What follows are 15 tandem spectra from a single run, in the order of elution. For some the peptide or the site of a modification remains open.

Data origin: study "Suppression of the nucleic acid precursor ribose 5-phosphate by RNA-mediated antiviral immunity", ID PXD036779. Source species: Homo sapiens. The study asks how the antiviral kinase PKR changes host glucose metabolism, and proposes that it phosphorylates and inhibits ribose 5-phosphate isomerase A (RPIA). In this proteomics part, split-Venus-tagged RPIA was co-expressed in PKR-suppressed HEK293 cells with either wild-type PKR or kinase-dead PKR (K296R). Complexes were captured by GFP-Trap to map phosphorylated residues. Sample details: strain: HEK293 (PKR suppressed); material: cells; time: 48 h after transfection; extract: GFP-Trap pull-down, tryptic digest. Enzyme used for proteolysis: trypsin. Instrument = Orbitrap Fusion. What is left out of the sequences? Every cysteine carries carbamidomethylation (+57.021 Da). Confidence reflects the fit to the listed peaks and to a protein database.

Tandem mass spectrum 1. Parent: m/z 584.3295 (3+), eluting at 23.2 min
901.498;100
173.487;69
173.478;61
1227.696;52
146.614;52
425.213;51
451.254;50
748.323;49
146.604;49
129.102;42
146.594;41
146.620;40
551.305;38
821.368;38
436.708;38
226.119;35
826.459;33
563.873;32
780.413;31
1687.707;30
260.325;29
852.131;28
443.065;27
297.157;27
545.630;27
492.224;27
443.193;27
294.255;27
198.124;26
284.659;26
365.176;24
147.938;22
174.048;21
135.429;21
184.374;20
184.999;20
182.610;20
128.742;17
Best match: VPQAQPTKPALKSEEK
ID confidence: 90%
Peak annotations:
901.498;100 = y8
173.487;69 = n/a
173.478;61 = n/a
1227.696;52 = y11
146.614;52 = n/a
425.213;51 = n/a
451.254;50 = y8++
748.323;49 = n/a
146.604;49 = n/a
129.102;42 = y1-H2O
146.594;41 = n/a
146.620;40 = n/a
551.305;38 = y15+++
821.368;38 = n/a
436.708;38 = n/a
226.119;35 = n/a
826.459;33 = y15++
563.873;32 = n/a
780.413;31 = n/a
1687.707;30 = n/a
260.325;29 = n/a
852.131;28 = n/a
443.065;27 = n/a
297.157;27 = n/a
545.630;27 = n/a
492.224;27 = n/a
443.193;27 = n/a
294.255;27 = n/a
198.124;26 = n/a
284.659;26 = n/a
365.176;24 = n/a
147.938;22 = n/a
174.048;21 = n/a
135.429;21 = n/a
184.374;20 = n/a
184.999;20 = n/a
182.610;20 = n/a
128.742;17 = n/a

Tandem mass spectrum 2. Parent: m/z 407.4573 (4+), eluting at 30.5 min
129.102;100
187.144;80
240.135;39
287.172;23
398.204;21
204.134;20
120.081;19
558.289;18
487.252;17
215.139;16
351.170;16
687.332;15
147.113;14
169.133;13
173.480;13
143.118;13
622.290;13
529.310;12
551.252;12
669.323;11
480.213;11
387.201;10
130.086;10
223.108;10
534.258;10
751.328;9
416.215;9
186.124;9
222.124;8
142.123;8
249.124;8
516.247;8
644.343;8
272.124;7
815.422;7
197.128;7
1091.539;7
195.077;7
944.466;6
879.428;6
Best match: TIEKFEKEAAEM[Oxidation]GK
ID confidence: 99%
Peak annotations:
129.102;100 = y1-H2O
187.144;80 = a2
240.135;39 = n/a
287.172;23 = y3-CH4SO
398.204;21 = n/a
204.134;20 = y2
120.081;19 = imm. F
558.289;18 = y6-CH4SO
487.252;17 = y5-CH4SO
215.139;16 = b2
351.170;16 = y3
687.332;15 = y7-CH4SO
147.113;14 = y1
169.133;13 = n/a
173.480;13 = n/a
143.118;13 = n/a
622.290;13 = y6
529.310;12 = n/a
551.252;12 = y5
669.323;11 = n/a
480.213;11 = y4
387.201;10 = n/a
130.086;10 = y1-NH3
223.108;10 = n/a
534.258;10 = int. EKFE
751.328;9 = y7
416.215;9 = y4-CH4SO
186.124;9 = y2-H2O
222.124;8 = n/a
142.123;8 = n/a
249.124;8 = n/a
516.247;8 = n/a
644.343;8 = n/a
272.124;7 = int. EAA
815.422;7 = y8-CH4SO
197.128;7 = b2-H2O
1091.539;7 = y10-CH4SO
195.077;7 = n/a
944.466;6 = y9-CH4SO
879.428;6 = y8

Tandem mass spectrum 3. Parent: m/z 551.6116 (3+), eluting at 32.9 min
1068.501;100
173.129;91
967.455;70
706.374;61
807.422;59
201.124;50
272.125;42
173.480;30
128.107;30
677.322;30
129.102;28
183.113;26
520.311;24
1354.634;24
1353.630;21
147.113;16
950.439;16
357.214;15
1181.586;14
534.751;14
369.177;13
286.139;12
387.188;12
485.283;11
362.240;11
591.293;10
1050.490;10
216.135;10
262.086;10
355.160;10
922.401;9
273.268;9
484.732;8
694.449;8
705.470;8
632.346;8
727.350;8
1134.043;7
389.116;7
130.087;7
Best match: VTVGDITCTGEGTSKK
ID confidence: 99%
Peak annotations:
1068.501;100 = y10
173.129;91 = a2
967.455;70 = y9
706.374;61 = y7
807.422;59 = y8
201.124;50 = b2
272.125;42 = int. VGD
173.480;30 = n/a
128.107;30 = n/a
677.322;30 = y13++
129.102;28 = y1-H2O
183.113;26 = b2-H2O
520.311;24 = y5
1354.634;24 = y13 13C
1353.630;21 = y13
147.113;16 = y1
950.439;16 = n/a
357.214;15 = b4
1181.586;14 = y11
534.751;14 = y10++
369.177;13 = n/a
286.139;12 = int. GDI
387.188;12 = int. GDIT
485.283;11 = n/a
362.240;11 = y3
591.293;10 = y11++
1050.490;10 = y10-H2O
216.135;10 = int. SK
262.086;10 = int. TC
355.160;10 = n/a
922.401;9 = n/a
273.268;9 = n/a
484.732;8 = n/a
694.449;8 = n/a
705.470;8 = n/a
632.346;8 = n/a
727.350;8 = n/a
1134.043;7 = n/a
389.116;7 = n/a
130.087;7 = y1-NH3

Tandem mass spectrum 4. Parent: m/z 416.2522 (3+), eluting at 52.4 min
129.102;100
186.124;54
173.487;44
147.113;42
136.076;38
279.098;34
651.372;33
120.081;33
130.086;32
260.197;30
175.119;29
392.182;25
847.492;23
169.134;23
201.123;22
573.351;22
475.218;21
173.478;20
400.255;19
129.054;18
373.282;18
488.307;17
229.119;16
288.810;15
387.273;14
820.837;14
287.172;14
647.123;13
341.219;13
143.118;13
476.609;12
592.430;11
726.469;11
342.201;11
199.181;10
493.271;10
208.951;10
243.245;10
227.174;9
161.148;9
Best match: IGKTPVYDLLK
ID confidence: 99%
Peak annotations:
129.102;100 = y1-H2O
186.124;54 = n/a
173.487;44 = n/a
147.113;42 = y1
136.076;38 = imm. Y
279.098;34 = n/a
651.372;33 = y5
120.081;33 = n/a
130.086;32 = y1-NH3
260.197;30 = y2
175.119;29 = n/a
392.182;25 = int. YDL
847.492;23 = y7
169.134;23 = n/a
201.123;22 = n/a
573.351;22 = n/a
475.218;21 = int. PVYD
173.478;20 = n/a
400.255;19 = b4
129.054;18 = n/a
373.282;18 = y3
488.307;17 = y4
229.119;16 = n/a
288.810;15 = n/a
387.273;14 = n/a
820.837;14 = n/a
287.172;14 = int. GKT
647.123;13 = n/a
341.219;13 = n/a
143.118;13 = a2
476.609;12 = n/a
592.430;11 = n/a
726.469;11 = n/a
342.201;11 = int. DLL
199.181;10 = n/a
493.271;10 = n/a
208.951;10 = n/a
243.245;10 = n/a
227.174;9 = n/a
161.148;9 = n/a

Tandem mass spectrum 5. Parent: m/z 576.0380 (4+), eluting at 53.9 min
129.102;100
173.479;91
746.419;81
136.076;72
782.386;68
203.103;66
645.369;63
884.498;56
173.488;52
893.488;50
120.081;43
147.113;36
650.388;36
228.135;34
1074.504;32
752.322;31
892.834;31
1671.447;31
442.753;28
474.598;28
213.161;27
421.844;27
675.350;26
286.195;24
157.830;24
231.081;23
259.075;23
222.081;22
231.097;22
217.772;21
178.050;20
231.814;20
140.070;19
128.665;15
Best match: TESYRDFIYQNPHIFKDK
ID confidence: 90%
Peak annotations:
129.102;100 = y1-H2O
173.479;91 = n/a
746.419;81 = n/a
136.076;72 = imm. Y
782.386;68 = n/a
203.103;66 = a2
645.369;63 = n/a
884.498;56 = y7
173.488;52 = n/a
893.488;50 = n/a
120.081;43 = imm. F
147.113;36 = y1
650.388;36 = y5
228.135;34 = n/a
1074.504;32 = n/a
752.322;31 = b6
892.834;31 = n/a
1671.447;31 = n/a
442.753;28 = y7++
474.598;28 = n/a
213.161;27 = n/a
421.844;27 = n/a
675.350;26 = n/a
286.195;24 = n/a
157.830;24 = n/a
231.081;23 = n/a
259.075;23 = n/a
222.081;22 = n/a
231.097;22 = b2
217.772;21 = n/a
178.050;20 = n/a
231.814;20 = n/a
140.070;19 = n/a
128.665;15 = n/a

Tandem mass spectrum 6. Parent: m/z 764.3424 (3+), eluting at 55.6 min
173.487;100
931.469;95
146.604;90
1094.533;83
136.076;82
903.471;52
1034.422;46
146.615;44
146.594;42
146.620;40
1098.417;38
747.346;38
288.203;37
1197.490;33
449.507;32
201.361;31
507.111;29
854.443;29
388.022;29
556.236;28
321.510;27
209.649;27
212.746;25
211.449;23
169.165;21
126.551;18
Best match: CSVIRDSLYVDGDCTM[Oxidation]DIR
ID confidence: 60%
Peak annotations:
173.487;100 = n/a
931.469;95 = b8
146.604;90 = n/a
1094.533;83 = b9
136.076;82 = imm. Y
903.471;52 = a8
1034.422;46 = y9-CH4SO
146.615;44 = n/a
146.594;42 = n/a
146.620;40 = n/a
1098.417;38 = y9
747.346;38 = y6-CH4SO
288.203;37 = y2
1197.490;33 = y10
449.507;32 = n/a
201.361;31 = n/a
507.111;29 = n/a
854.443;29 = n/a
388.022;29 = n/a
556.236;28 = n/a
321.510;27 = n/a
209.649;27 = n/a
212.746;25 = n/a
211.449;23 = n/a
169.165;21 = n/a
126.551;18 = n/a

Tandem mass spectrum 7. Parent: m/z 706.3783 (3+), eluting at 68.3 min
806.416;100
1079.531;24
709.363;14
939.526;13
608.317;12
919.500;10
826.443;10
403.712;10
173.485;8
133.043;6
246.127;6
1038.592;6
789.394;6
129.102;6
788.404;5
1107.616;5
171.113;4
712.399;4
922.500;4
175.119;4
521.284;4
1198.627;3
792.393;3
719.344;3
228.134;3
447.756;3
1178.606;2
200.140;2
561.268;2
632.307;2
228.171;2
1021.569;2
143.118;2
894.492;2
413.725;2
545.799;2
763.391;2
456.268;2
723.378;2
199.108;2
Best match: VKQENLNLVCIPTSFQAR
ID confidence: 99%
Peak annotations:
806.416;100 = y7
1079.531;24 = y9
709.363;14 = y6
939.526;13 = b8
608.317;12 = y5
919.500;10 = y8
826.443;10 = b7
403.712;10 = y7++
173.485;8 = n/a
133.043;6 = imm. C(cam)
246.127;6 = n/a
1038.592;6 = b9
789.394;6 = y7-NH3
129.102;6 = n/a
788.404;5 = y7-H2O
1107.616;5 = n/a
171.113;4 = int. PT-CO
712.399;4 = b6
922.500;4 = b8-NH3
175.119;4 = y1
521.284;4 = y4
1198.627;3 = b10
792.393;3 = n/a
719.344;3 = n/a
228.134;3 = int. NL
447.756;3 = n/a
1178.606;2 = y10
200.140;2 = int. NL-CO
561.268;2 = int. PTSFQ
632.307;2 = int. PTSFQA
228.171;2 = b2
1021.569;2 = b9-NH3
143.118;2 = n/a
894.492;2 = n/a
413.725;2 = b7++
545.799;2 = n/a
763.391;2 = n/a
456.268;2 = n/a
723.378;2 = n/a
199.108;2 = int. PT

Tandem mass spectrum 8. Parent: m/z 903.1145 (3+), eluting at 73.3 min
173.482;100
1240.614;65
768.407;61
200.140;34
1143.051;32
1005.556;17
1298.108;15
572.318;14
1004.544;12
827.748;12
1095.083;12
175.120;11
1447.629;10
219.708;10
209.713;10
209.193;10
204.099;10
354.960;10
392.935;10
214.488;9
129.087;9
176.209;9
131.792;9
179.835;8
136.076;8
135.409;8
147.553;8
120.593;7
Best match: NIPVYECERSDVQIHVPTFTFR
ID confidence: 60%
Peak annotations:
173.482;100 = n/a
1240.614;65 = y20++
768.407;61 = y6
200.140;34 = a2
1143.051;32 = b19++
1005.556;17 = n/a
1298.108;15 = n/a
572.318;14 = n/a
1004.544;12 = y8
827.748;12 = n/a
1095.083;12 = n/a
175.120;11 = y1
1447.629;10 = n/a
219.708;10 = n/a
209.713;10 = n/a
209.193;10 = n/a
204.099;10 = n/a
354.960;10 = n/a
392.935;10 = n/a
214.488;9 = n/a
129.087;9 = n/a
176.209;9 = n/a
131.792;9 = n/a
179.835;8 = n/a
136.076;8 = imm. Y
135.409;8 = n/a
147.553;8 = n/a
120.593;7 = n/a

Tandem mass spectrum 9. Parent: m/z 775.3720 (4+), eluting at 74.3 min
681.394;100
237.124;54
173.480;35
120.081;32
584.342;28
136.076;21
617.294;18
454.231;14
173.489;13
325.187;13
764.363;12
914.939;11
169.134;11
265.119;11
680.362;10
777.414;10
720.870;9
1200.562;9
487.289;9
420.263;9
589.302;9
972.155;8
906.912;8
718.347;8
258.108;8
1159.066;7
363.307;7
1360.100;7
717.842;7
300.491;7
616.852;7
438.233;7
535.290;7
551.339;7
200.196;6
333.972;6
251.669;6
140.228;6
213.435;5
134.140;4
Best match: TYPVQEYFLEDCIQM[Oxidation]THFVPPPKDK
ID confidence: 90%
Peak annotations:
681.394;100 = y6
237.124;54 = a2
173.480;35 = n/a
120.081;32 = imm. F
584.342;28 = y5
136.076;21 = imm. Y
617.294;18 = int. PVQEY
454.231;14 = int. PVQE
173.489;13 = n/a
325.187;13 = int. PVQ
764.363;12 = int. PVQEYF
914.939;11 = y15++
169.134;11 = n/a
265.119;11 = b2
680.362;10 = n/a
777.414;10 = y13++
720.870;9 = y12++
1200.562;9 = n/a
487.289;9 = y4
420.263;9 = int. PPPK
589.302;9 = b5
972.155;8 = n/a
906.912;8 = n/a
718.347;8 = b6
258.108;8 = int. QE
1159.066;7 = n/a
363.307;7 = n/a
1360.100;7 = n/a
717.842;7 = n/a
300.491;7 = n/a
616.852;7 = n/a
438.233;7 = y11+++
535.290;7 = int. PPPKD
551.339;7 = n/a
200.196;6 = n/a
333.972;6 = n/a
251.669;6 = n/a
140.228;6 = n/a
213.435;5 = n/a
134.140;4 = n/a

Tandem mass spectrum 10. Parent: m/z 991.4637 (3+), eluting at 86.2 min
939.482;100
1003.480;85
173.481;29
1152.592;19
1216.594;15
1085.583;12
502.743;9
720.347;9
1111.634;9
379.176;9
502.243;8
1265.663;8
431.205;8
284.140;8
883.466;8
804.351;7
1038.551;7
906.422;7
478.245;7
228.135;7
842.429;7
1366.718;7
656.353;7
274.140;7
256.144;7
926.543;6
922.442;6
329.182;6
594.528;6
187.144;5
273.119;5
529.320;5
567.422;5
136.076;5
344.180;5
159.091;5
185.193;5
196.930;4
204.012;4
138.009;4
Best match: ASNWSTTGFGQGQGYTINVPWNQVGM[Oxidation]R
ID confidence: 90%
Peak annotations:
939.482;100 = y8-CH4SO
1003.480;85 = y8
173.481;29 = n/a
1152.592;19 = y10-CH4SO
1216.594;15 = y10
1085.583;12 = n/a
502.743;9 = y8++ 13C
720.347;9 = y6
1111.634;9 = n/a
379.176;9 = y3
502.243;8 = y8++
1265.663;8 = n/a
431.205;8 = n/a
284.140;8 = n/a
883.466;8 = n/a
804.351;7 = n/a
1038.551;7 = y9-CH4SO
906.422;7 = y7
478.245;7 = y4
228.135;7 = n/a
842.429;7 = y7-CH4SO
1366.718;7 = y12-CH4SO
656.353;7 = y6-CH4SO
274.140;7 = n/a
256.144;7 = n/a
926.543;6 = n/a
922.442;6 = n/a
329.182;6 = int. TIN
594.528;6 = n/a
187.144;5 = n/a
273.119;5 = b3
529.320;5 = n/a
567.422;5 = n/a
136.076;5 = imm. Y
344.180;5 = n/a
159.091;5 = imm. W
185.193;5 = n/a
196.930;4 = n/a
204.012;4 = n/a
138.009;4 = n/a

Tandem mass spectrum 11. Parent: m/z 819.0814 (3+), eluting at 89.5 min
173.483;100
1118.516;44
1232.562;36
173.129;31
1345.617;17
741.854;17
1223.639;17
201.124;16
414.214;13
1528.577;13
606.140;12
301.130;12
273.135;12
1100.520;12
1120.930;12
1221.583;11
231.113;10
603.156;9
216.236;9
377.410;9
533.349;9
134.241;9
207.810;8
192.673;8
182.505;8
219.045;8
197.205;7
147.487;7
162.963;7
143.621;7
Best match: SLQFELIAAHLNPSDTEEWVR
ID confidence: 90%
Peak annotations:
173.483;100 = n/a
1118.516;44 = y9
1232.562;36 = y10
173.129;31 = a2
1345.617;17 = n/a
741.854;17 = y12++
1223.639;17 = n/a
201.124;16 = b2
414.214;13 = n/a
1528.577;13 = n/a
606.140;12 = n/a
301.130;12 = n/a
273.135;12 = n/a
1100.520;12 = n/a
1120.930;12 = n/a
1221.583;11 = n/a
231.113;10 = n/a
603.156;9 = n/a
216.236;9 = n/a
377.410;9 = n/a
533.349;9 = n/a
134.241;9 = n/a
207.810;8 = n/a
192.673;8 = n/a
182.505;8 = n/a
219.045;8 = n/a
197.205;7 = n/a
147.487;7 = n/a
162.963;7 = n/a
143.621;7 = n/a

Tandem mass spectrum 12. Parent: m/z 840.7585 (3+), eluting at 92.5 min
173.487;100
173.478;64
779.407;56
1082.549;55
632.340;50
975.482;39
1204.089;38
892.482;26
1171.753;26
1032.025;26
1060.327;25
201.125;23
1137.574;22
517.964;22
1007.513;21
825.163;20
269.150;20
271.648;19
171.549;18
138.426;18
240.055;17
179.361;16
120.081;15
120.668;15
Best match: LDQTLSVRGEDIGEDLFSEALGR
ID confidence: 90%
Peak annotations:
173.487;100 = n/a
173.478;64 = n/a
779.407;56 = y7
1082.549;55 = y20++
632.340;50 = y6
975.482;39 = y18++
1204.089;38 = y22++
892.482;26 = y8
1171.753;26 = n/a
1032.025;26 = y19++
1060.327;25 = n/a
201.125;23 = a2
1137.574;22 = y21-H2O++
517.964;22 = n/a
1007.513;21 = y9
825.163;20 = n/a
269.150;20 = n/a
271.648;19 = n/a
171.549;18 = n/a
138.426;18 = n/a
240.055;17 = n/a
179.361;16 = n/a
120.081;15 = imm. F
120.668;15 = n/a

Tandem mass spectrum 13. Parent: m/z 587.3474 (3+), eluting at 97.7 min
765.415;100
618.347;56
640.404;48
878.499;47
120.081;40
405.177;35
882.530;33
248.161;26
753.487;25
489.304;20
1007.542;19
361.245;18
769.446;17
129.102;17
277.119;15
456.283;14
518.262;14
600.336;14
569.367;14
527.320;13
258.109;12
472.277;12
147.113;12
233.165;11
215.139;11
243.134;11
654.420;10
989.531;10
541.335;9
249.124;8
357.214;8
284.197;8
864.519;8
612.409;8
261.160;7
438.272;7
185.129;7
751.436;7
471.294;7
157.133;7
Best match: LDKVLALELFEQITK
ID confidence: 99%
Peak annotations:
765.415;100 = y6
618.347;56 = y5
640.404;48 = b6
878.499;47 = y7
120.081;40 = imm. F
405.177;35 = int. FEQ
882.530;33 = b8
248.161;26 = y2
753.487;25 = b7
489.304;20 = y4
1007.542;19 = y8
361.245;18 = y3
769.446;17 = n/a
129.102;17 = y1-H2O
277.119;15 = int. FE
456.283;14 = b4
518.262;14 = int. LFEQ
600.336;14 = y5-H2O
569.367;14 = b5
527.320;13 = n/a
258.109;12 = int. EQ
472.277;12 = y4-NH3
147.113;12 = y1
233.165;11 = int. LF-CO
215.139;11 = int. IT
243.134;11 = int. LE
654.420;10 = n/a
989.531;10 = y8-H2O
541.335;9 = n/a
249.124;8 = int. FE-CO
357.214;8 = b3
284.197;8 = int. VLA
864.519;8 = b8-H2O
612.409;8 = a6
261.160;7 = int. LF
438.272;7 = b4-H2O
185.129;7 = int. LA
751.436;7 = n/a
471.294;7 = y4-H2O
157.133;7 = int. LA-CO

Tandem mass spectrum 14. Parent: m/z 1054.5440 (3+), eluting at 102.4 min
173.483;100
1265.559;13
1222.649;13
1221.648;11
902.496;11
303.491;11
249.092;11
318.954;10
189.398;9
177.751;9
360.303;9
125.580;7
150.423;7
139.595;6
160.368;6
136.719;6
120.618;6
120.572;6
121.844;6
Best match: TM[Oxidation]QPLAVLAFHSAAVQCVAFTADGLLAAGSK
ID confidence: 60%
Peak annotations:
173.483;100 = n/a
1265.559;13 = n/a
1222.649;13 = y13 13C
1221.648;11 = y13
902.496;11 = y10
303.491;11 = n/a
249.092;11 = b2
318.954;10 = n/a
189.398;9 = n/a
177.751;9 = n/a
360.303;9 = n/a
125.580;7 = n/a
150.423;7 = n/a
139.595;6 = n/a
160.368;6 = n/a
136.719;6 = n/a
120.618;6 = n/a
120.572;6 = n/a
121.844;6 = n/a

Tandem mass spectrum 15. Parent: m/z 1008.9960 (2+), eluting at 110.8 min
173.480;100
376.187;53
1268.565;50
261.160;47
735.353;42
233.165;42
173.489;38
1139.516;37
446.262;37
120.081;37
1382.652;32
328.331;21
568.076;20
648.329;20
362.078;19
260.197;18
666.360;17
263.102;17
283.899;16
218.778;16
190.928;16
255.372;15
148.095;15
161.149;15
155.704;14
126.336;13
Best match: LFLDFLEEFQSSDGEIK
ID confidence: 90%
Peak annotations:
173.480;100 = n/a
376.187;53 = int. FLD
1268.565;50 = y11
261.160;47 = b2
735.353;42 = y7
233.165;42 = a2
173.489;38 = n/a
1139.516;37 = y10
446.262;37 = y4
120.081;37 = imm. F
1382.652;32 = n/a
328.331;21 = n/a
568.076;20 = n/a
648.329;20 = n/a
362.078;19 = n/a
260.197;18 = y2
666.360;17 = n/a
263.102;17 = int. DF
283.899;16 = n/a
218.778;16 = n/a
190.928;16 = n/a
255.372;15 = n/a
148.095;15 = n/a
161.149;15 = n/a
155.704;14 = n/a
126.336;13 = n/a